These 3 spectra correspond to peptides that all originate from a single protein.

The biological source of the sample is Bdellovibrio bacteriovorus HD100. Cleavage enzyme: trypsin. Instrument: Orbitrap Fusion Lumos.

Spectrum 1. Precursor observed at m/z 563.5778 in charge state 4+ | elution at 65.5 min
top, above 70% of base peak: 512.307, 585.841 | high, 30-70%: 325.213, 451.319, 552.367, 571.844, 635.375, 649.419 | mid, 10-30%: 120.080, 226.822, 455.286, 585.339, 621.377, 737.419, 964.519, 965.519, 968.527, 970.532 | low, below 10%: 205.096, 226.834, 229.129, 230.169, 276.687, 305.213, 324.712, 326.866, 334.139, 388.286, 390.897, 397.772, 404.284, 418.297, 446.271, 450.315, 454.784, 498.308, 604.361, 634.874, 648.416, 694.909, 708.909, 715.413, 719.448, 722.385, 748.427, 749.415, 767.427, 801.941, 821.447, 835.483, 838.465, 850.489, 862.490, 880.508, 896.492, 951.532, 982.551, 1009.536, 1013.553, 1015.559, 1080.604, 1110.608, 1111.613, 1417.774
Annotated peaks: 451.319 -> y_1 +K[+304.2071]; 552.367 -> y_2 +T; 276.687 -> y_2^2+; 649.419 -> y_3 +P; 325.213 -> y_3^2+; 835.483 -> y_5 +GE; 982.551 -> y_6 +F; 397.772 -> b_2^2+ +[+304.2071]-GK[+304.2071]; 455.286 -> b_3^2+ +D; 512.307 -> b_4^2+ +N; 585.841 -> b_5^2+ +F; 635.375 -> b_6^2+ +V; 708.909 -> b_7^2+ +F; 737.419 -> b_8^2+ +G; 801.941 -> b_9^2+ +E; 965.519 -> y_6-NH3; 205.096 -> int(FG); 334.139 -> int(FGE); 120.080 -> immonium F; 305.213 -> cleaved tag
Putative IDs: {"[+304.2071]-GK[+304.2071]DNFVFGEPTK[+304.2071]": "very strong, 99%"}

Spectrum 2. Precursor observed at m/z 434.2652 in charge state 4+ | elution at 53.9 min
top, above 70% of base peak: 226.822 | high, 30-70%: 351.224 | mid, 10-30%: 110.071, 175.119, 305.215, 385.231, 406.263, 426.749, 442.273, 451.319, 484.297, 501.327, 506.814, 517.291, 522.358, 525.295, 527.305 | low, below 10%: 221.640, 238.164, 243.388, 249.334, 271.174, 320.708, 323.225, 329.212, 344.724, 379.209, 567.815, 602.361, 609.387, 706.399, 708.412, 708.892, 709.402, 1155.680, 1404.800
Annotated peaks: 451.319 -> y_1 +K[+304.2071]; 522.358 -> y_2 +A; 442.273 -> b_1 +[+304.2071]-H; 221.640 -> b_1^2+; 271.174 -> b_2^2+ +V; 320.708 -> b_3^2+ +V; 385.231 -> b_4^2+ +E; 426.749 -> b_5-H2O^2+; 110.071 -> immonium H; 305.215 -> cleaved tag
Putative IDs: {"[+304.2071]-HVVETLTQAK[+304.2071]": "very strong, 99%"}

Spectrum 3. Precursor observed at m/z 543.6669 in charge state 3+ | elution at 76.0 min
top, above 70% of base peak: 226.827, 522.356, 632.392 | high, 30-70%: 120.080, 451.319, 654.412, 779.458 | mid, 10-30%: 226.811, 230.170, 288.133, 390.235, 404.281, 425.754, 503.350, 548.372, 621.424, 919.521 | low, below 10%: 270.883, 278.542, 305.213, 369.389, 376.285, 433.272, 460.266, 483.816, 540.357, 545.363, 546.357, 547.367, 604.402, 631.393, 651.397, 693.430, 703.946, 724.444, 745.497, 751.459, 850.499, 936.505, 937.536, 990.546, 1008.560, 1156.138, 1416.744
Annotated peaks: 451.319 -> y_1 +K[+304.2071]; 522.356 -> y_2 +A; 621.424 -> y_3 +V; 404.281 -> b_1 +[+304.2071]-V; 503.350 -> b_2 +V; 632.392 -> b_3 +E; 779.458 -> b_4 +F; 850.499 -> b_5 +A; 937.536 -> b_6 +S; 1008.560 -> b_7 +A; 919.521 -> b_6-H2O; 990.546 -> b_7-H2O; 376.285 -> a_1; 604.402 -> a_3; 120.080 -> immonium F; 305.213 -> cleaved tag
Putative IDs: {"[+304.2071]-VVEFASAVAK[+304.2071]": "very strong, 99%"}

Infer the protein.
mannose-1-phosphate guanylyltransferase (manC, Q6MJ44).

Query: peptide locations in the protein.
VVEFASAVAK (128-137), GKDNFVFGEPTK (293-304), HVVETLTQAK (336-345).

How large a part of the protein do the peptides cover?
32 of 464 residues covered (7%).